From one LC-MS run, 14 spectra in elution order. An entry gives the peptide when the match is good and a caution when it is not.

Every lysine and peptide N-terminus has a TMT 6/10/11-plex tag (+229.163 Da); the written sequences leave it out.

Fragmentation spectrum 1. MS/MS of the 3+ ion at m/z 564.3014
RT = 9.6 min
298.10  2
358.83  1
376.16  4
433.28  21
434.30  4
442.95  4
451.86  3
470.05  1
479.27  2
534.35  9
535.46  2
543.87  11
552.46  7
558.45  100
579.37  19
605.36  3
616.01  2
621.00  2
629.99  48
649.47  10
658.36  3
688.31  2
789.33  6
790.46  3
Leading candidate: EEAETPAEATGK (0.99)
Fragment assignments: {"376.16": "y1 +K", "433.28": "y2 +G", "534.35": "y3 +T", "605.36": "y4 +A", "451.86": "y7(2+) +PAE", "688.31": "b4", "789.33": "b5 +T", "543.87": "b8(2+) +PAE", "579.37": "b9(2+) +A", "629.99": "b10(2+) +T", "649.47": "b11-H2O(2+)", "558.45": "precursor-H2O(3+)", "434.30": "y2 M+1", "535.46": "y3 M+1", "790.46": "b5 M+1"}

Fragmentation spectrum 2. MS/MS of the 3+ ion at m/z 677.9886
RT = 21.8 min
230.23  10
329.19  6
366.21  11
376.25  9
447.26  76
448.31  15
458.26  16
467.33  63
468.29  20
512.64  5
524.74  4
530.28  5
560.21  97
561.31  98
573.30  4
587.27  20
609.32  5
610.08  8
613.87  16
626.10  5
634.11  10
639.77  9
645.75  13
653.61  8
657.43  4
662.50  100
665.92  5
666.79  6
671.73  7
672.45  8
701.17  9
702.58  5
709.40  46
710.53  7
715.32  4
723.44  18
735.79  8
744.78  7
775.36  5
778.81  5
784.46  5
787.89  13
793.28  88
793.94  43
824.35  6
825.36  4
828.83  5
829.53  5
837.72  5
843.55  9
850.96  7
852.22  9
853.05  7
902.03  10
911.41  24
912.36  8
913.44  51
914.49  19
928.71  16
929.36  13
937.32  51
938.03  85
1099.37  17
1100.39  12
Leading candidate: unidentified

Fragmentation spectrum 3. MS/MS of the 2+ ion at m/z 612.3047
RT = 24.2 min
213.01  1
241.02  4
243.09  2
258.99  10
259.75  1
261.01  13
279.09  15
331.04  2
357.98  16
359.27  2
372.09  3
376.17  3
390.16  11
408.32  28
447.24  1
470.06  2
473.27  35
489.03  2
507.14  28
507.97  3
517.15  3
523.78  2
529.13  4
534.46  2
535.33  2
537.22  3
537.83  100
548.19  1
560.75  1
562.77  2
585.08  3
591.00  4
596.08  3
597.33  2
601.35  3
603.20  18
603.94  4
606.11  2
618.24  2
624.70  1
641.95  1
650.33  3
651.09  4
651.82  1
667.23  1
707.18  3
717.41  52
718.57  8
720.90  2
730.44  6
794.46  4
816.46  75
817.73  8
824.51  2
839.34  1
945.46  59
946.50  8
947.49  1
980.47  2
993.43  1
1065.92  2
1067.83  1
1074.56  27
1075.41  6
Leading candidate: TGETVVEEM (0.99)
Fragment assignments: {"279.09": "y2 +EM", "408.32": "y3 +E", "507.14": "y4 +V", "707.18": "y6 +TV", "517.15": "b3 +TGE", "618.24": "b4 +T", "717.41": "b5 +V", "816.46": "b6 +V", "945.46": "b7 +E", "1074.56": "b8 +E", "261.01": "y2-H2O", "390.16": "y3-H2O", "603.20": "precursor-H2O(2+)", "507.97": "y4 M+1", "718.57": "b5 M+1", "946.50": "b7 M+1", "1075.41": "b8 M+1"}

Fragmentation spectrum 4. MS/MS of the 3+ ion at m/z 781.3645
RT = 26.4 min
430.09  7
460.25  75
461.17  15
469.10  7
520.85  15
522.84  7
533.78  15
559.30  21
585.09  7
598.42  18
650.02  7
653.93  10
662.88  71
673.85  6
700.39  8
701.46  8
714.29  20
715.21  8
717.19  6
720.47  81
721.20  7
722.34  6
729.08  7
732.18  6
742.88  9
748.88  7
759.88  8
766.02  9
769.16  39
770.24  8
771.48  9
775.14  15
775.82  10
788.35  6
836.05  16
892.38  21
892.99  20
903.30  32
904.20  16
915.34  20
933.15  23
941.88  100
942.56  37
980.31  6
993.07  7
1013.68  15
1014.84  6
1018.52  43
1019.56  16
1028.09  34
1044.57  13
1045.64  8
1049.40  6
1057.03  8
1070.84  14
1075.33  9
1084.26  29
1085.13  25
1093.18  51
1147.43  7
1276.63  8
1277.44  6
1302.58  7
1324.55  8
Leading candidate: SIEGTADDEEEGVSPDTAIR + a sodium ion in place of a proton (+21.982 Da) (site open) (0.90)
Fragment assignments: {"460.25": "y4", "915.34": "y9", "1044.57": "y10 +E", "522.84": "y10(2+)", "1324.55": "y12 +E[Cation:Na]E", "662.88": "y12(2+)", "720.47": "y13(2+) +D", "892.38": "y17(2+)", "1013.68": "y19(2+) +IE", "559.30": "b3 +SIE", "717.19": "b5 +GT", "788.35": "b6 +A", "903.30": "b7 +D", "1018.52": "b8 +D", "650.02": "b10(2+) +E[Cation:Na]E", "714.29": "b11(2+) +E", "742.88": "b12(2+) +G", "836.05": "b14(2+) +VS", "941.88": "b16(2+) +PD", "1028.09": "b18(2+) +TA", "1084.26": "b19(2+) +I", "653.93": "y12-H2O(2+)", "598.42": "b4-H2O", "933.15": "b16-H2O(2+)", "461.17": "y4 M+1", "904.20": "b7 M+1", "1019.56": "b8 M+1", "1045.64": "y10 M+1"}

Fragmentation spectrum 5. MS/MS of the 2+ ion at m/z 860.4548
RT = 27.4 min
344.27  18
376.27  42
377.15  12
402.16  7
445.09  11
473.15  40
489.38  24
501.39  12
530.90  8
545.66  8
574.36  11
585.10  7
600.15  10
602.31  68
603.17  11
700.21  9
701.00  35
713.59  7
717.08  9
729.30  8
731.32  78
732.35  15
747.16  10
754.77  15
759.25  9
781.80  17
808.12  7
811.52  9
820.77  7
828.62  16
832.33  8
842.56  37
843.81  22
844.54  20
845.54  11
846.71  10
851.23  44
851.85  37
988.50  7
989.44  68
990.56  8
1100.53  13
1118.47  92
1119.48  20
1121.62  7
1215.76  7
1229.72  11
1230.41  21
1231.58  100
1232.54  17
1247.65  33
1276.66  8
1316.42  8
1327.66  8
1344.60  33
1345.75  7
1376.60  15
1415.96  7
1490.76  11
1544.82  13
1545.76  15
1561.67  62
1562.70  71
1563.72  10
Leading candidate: NEEEEEELLK (0.99)
Fragment assignments: {"376.27": "y1 +K", "489.38": "y2 +L", "1247.65": "y8", "1376.60": "y9 +E", "344.27": "b1 +N", "473.15": "b2 +E", "602.31": "b3 +E", "731.32": "b4 +E", "1231.58": "b8", "1344.60": "b9 +L", "713.59": "y4-H2O", "1229.72": "y8-H2O", "1327.66": "b9-NH3", "574.36": "a3", "832.33": "a5", "989.44": "b6 or y6", "1100.53": "b7-H2O or y7-H2O", "1118.47": "b7 or y7", "851.23": "precursor-H2O(2+)", "377.15": "y1 M+1", "603.17": "b3 M+1", "732.35": "b4 M+1", "1232.54": "b8 M+1", "1345.75": "b9 M+1"}

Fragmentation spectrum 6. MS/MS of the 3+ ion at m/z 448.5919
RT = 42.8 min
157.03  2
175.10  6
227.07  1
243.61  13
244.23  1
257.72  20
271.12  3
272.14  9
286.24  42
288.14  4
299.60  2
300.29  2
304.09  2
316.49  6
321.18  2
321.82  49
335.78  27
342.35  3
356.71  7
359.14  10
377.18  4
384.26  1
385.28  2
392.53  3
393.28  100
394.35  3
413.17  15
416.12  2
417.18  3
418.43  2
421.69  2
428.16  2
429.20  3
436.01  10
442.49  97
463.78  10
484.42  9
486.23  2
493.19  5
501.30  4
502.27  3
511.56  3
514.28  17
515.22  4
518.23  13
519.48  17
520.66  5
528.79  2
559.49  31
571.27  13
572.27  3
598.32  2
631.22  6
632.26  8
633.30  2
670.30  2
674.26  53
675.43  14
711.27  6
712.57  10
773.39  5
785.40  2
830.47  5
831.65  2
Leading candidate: FHGVDLSALR (0.99)
Fragment assignments: {"175.10": "y1 +R", "288.14": "y2 +L", "359.14": "y3 +A", "559.49": "y5 +LS", "674.26": "y6 +D", "773.39": "y7 +V", "830.47": "y8 +G", "377.18": "b1 +F", "514.28": "b2 +H", "257.72": "b2(2+)", "571.27": "b3 +G", "286.24": "b3(2+)", "670.30": "b4 +V", "335.78": "b4(2+)", "785.40": "b5 +D", "393.28": "b5(2+)", "493.19": "b7(2+) +LS", "428.16": "y4-H2O", "429.20": "y4-NH3", "484.42": "y9(2+) or b7-H2O(2+)", "442.49": "precursor-H2O(3+)", "515.22": "b2 M+1", "572.27": "b3 M+1", "675.43": "y6 M+1", "831.65": "y8 M+1"}

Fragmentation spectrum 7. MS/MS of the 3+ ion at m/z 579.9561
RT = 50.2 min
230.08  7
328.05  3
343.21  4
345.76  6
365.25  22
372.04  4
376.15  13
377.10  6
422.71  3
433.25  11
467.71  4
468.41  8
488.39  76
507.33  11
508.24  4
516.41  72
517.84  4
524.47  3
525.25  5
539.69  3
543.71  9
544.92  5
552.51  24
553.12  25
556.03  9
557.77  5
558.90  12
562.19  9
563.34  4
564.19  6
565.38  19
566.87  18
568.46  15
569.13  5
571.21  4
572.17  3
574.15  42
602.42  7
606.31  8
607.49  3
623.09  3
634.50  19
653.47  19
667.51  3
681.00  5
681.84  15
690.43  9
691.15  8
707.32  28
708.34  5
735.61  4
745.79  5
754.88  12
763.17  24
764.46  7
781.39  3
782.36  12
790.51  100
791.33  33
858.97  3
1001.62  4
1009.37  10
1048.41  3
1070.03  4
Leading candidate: FQEEMDTVMK, carrying a sodium ion in place of a proton (+21.982 Da) at an undetermined site (0.90)
Fragment assignments: {"376.15": "y1 +K", "606.31": "y3 +VM", "707.32": "y4 +T", "422.71": "y5(2+) +D[Cation:Na]", "488.39": "y6(2+) +M", "553.12": "y7(2+) +E", "763.17": "b4", "516.41": "b6(2+) +MD[Cation:Na]", "566.87": "b7(2+) +T", "690.43": "y4-NH3", "543.71": "y7-H2O(2+)", "507.33": "y2 or b6-H2O(2+)", "574.15": "precursor-H2O(3+)", "607.49": "y3 M+1", "708.34": "y4 M+1"}

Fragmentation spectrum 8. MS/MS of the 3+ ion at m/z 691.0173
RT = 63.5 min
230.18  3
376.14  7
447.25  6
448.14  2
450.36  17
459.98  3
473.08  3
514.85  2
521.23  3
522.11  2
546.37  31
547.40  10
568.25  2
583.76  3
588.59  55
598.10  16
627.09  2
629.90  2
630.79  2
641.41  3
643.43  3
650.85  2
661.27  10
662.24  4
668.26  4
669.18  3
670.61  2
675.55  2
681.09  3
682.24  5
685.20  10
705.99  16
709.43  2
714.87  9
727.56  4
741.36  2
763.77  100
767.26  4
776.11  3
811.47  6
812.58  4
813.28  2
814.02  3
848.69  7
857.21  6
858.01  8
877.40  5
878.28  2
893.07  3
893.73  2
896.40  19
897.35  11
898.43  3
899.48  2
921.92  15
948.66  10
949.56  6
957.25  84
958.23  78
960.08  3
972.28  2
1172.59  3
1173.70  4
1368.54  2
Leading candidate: unidentified

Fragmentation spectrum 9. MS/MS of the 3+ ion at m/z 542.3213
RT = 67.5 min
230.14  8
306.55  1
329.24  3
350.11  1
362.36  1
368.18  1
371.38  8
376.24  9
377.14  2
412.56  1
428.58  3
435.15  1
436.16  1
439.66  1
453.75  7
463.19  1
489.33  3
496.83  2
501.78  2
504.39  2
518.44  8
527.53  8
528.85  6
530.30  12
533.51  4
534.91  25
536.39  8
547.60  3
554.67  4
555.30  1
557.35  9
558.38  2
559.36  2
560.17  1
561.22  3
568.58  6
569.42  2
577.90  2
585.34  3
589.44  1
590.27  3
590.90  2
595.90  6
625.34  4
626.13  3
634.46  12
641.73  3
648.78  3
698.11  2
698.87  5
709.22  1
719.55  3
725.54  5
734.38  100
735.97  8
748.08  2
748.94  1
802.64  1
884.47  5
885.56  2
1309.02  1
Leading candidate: VVEVVEETIK + a sodium ion in place of a proton (+21.982 Da) (site open) (0.90)
Fragment assignments: {"376.24": "y1 +K", "489.33": "y2 +I", "371.38": "y4(2+) +E[Cation:Na]T", "534.91": "y7(2+) +VVE", "648.78": "y9(2+) +VE", "329.24": "b1 +V", "557.35": "b3 +VE", "884.47": "b6 +VVE", "518.44": "b7(2+) +E[Cation:Na]", "625.34": "b9(2+) +TI", "536.39": "precursor-H2O(3+)", "377.14": "y1 M+1", "558.38": "b3 M+1", "885.56": "b6 M+1"}

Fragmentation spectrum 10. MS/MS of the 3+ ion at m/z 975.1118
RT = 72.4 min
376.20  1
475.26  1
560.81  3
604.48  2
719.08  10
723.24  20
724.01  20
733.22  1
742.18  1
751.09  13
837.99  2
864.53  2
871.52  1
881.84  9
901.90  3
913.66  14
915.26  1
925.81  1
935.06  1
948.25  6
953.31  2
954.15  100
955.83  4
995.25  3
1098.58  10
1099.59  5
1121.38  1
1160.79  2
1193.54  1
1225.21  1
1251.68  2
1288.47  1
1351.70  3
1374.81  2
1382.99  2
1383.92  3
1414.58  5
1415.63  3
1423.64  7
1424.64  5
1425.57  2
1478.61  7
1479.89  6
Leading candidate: EGNEM[Oxidation]EGEELDPLDAYMEEVK with a sodium ion in place of a proton (+21.982 Da); the site is not settled (0.40) or other (0.60)
Fragment assignments: {"604.48": "y3 +EVK", "864.53": "y5 +ME", "1098.58": "y7 +AY", "1423.64": "y10 +PLD", "901.90": "y13(2+) +ELD[Cation:Na]", "995.25": "y15(2+) +GE", "751.09": "b11(2+)", "913.66": "b14(2+) +PLD", "1160.79": "b18(2+)", "1099.59": "y7 M+1", "1424.64": "y10 M+1"}

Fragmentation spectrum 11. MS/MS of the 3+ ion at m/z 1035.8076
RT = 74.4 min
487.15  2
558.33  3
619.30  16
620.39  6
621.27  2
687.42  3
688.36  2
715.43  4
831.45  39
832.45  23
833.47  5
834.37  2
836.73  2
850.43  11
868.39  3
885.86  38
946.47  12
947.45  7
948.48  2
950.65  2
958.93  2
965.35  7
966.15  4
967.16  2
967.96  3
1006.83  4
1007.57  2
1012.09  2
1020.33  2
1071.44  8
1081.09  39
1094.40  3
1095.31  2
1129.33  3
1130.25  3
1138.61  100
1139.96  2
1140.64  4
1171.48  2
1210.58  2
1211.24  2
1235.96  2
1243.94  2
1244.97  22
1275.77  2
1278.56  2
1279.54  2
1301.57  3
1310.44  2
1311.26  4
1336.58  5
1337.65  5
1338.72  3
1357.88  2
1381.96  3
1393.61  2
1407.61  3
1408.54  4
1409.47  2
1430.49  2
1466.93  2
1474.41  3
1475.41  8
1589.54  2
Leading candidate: DAAAEYDELAEPQDFQDDPDIIAFR, carrying a sodium ion in place of a proton (+21.982 Da) at an undetermined site (0.90)
Fragment assignments: {"619.30": "y5", "831.45": "y7 +PD", "946.47": "y8 +D", "558.33": "b4", "687.42": "b5 +E", "850.43": "b6 +Y", "965.35": "b7 +D", "1094.40": "b8 +E", "1278.56": "b10 +LA", "1407.61": "b11 +E", "1243.94": "b20(2+)", "1336.58": "y23-H2O(2+)", "1071.44": "y18(2+) or b17-H2O(2+)", "620.39": "y5 M+1", "832.45": "y7 M+1", "966.15": "b7 M+1", "1095.31": "b8 M+1"}

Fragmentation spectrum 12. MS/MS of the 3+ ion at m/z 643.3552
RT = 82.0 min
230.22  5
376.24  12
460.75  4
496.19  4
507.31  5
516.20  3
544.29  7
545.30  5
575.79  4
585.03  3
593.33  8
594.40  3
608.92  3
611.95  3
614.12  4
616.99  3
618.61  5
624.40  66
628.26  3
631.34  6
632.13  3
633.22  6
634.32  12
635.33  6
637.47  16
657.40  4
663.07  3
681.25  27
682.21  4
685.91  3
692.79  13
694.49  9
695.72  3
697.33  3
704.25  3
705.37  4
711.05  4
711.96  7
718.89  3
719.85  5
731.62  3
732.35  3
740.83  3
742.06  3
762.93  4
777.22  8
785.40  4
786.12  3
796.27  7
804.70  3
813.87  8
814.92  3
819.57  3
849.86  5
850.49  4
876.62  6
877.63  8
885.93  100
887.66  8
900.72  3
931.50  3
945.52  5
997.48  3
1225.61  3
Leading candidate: ANELLQVIDSSMK and a sodium ion in place of a proton (+21.982 Da), position not fixed by the fragments (0.90)
Fragment assignments: {"376.24": "y1 +K", "507.31": "y2 +M", "681.25": "y4 +SS", "931.50": "y6 +ID[Cation:Na]", "692.79": "y10(2+)", "544.29": "b3 +ANE", "657.40": "b4 +L", "997.48": "b7 +LQV", "624.40": "b9(2+) +ID[Cation:Na]", "637.47": "precursor-H2O(3+)", "682.21": "y4 M+1"}

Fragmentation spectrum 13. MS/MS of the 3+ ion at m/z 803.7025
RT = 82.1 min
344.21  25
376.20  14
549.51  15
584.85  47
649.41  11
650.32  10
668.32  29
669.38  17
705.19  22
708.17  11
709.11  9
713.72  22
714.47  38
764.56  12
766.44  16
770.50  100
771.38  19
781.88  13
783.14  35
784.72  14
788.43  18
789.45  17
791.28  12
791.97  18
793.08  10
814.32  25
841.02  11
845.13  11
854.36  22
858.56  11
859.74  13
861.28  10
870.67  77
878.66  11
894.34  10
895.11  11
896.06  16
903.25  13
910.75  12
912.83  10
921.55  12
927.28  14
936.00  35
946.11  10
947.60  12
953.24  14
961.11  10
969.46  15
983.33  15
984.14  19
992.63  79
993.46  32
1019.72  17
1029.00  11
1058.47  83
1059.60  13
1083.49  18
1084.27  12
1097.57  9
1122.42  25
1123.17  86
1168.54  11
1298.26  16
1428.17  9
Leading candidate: NPNLGEDQAEEISDELMEF (0.90)
Fragment assignments: {"783.14": "y6", "983.33": "y8 +IS", "344.21": "b1 +N", "854.36": "b6", "969.46": "b7 +D", "1097.57": "b8 +Q", "1168.54": "b9 +A", "584.85": "b9(2+)", "649.41": "b10(2+) +E", "713.72": "b11(2+) +E", "770.50": "b12(2+) +I", "814.32": "b13(2+) +S", "936.00": "b15(2+) +DE", "992.63": "b16(2+) +L", "1058.47": "b17(2+) +M", "1122.42": "b18(2+) +E", "668.32": "y5 or b4"}

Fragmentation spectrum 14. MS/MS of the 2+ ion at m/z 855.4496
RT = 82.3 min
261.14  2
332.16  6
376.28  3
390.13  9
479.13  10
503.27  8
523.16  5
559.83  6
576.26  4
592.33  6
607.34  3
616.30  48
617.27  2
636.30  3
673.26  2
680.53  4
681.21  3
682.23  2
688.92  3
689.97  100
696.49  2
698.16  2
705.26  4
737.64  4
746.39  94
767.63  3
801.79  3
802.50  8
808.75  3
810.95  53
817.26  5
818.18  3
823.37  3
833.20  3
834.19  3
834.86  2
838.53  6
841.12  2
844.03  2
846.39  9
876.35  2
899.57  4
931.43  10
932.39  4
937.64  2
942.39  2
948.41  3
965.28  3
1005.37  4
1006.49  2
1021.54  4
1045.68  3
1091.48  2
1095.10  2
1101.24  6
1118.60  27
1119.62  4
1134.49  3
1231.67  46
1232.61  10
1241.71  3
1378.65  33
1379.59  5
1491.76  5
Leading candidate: QFAEENGLLFLEA (0.99)
Fragment assignments: {"332.16": "y3 +LEA", "479.13": "y4 +F", "592.33": "y5 +L", "876.35": "y8 +NGL", "1134.49": "y10 +EE", "576.26": "b3 +QFA", "834.19": "b5 +EE", "948.41": "b6 +N", "1118.60": "b8 +GL", "1231.67": "b9 +L", "1378.65": "b10 +F", "1491.76": "b11 +L", "817.26": "b5-NH3", "931.43": "b6-NH3", "846.39": "precursor-H2O(2+)", "932.39": "b6-NH3 M+1", "1119.62": "b8 M+1", "1232.61": "b9 M+1", "1379.59": "b10 M+1"}

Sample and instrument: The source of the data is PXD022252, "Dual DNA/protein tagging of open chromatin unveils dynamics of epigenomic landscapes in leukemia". Origin (species): Homo sapiens. The study introduces iDAPT, a combined transposase/peroxidase method that tags DNA and proteins at accessible chromatin, and uses iDAPT-MS to identify proteins bound to open chromatin. It was applied to human leukemia cell lines, including granulocytic differentiation of acute promyelocytic leukemia cells. Conditions are multiplexed by TMT labelling within each run. Sample conditions: material: nuclear lysate; extract: streptavidin enrichment of biotin-tagged chromatin proteins. Protease: trypsin. The instrument in this experiment was LTQ Orbitrap; ions were fragmented by CID. The fragment scans are low resolution (about ±0.5 m/z).